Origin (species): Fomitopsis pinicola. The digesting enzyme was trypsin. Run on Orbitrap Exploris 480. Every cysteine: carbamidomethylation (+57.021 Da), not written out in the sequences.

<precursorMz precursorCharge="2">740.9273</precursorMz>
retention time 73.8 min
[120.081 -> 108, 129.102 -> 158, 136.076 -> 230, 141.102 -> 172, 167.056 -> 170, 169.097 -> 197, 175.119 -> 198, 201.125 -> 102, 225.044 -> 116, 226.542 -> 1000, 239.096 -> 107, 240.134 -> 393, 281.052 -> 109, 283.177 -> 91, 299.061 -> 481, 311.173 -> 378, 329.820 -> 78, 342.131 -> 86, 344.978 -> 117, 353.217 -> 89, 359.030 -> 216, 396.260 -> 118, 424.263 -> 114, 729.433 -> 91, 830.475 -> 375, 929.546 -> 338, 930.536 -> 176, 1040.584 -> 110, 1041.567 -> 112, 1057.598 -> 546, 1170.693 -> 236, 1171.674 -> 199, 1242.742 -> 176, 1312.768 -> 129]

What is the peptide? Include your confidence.
APAAIQVTAEQLLR
Estimated probability: 99%

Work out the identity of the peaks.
{"1057.598": "y9", "240.134": "b3", "311.173": "b4", "830.475": "y7", "929.546": "y8", "1170.693": "y10", "175.119": "y1", "169.097": "b2", "141.102": "a2", "1312.768": "y12", "396.260": "a5", "424.263": "b5", "1040.584": "y9-17", "201.125": "internal VT", "729.433": "y6", "283.177": "a4", "353.217": "internal PAAI"}

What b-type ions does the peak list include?
b2, b3, b4 and b5.

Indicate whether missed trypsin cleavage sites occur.
None.

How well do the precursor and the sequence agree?
The theoretical m/z is 740.9277, which gives an error of -0.6 ppm.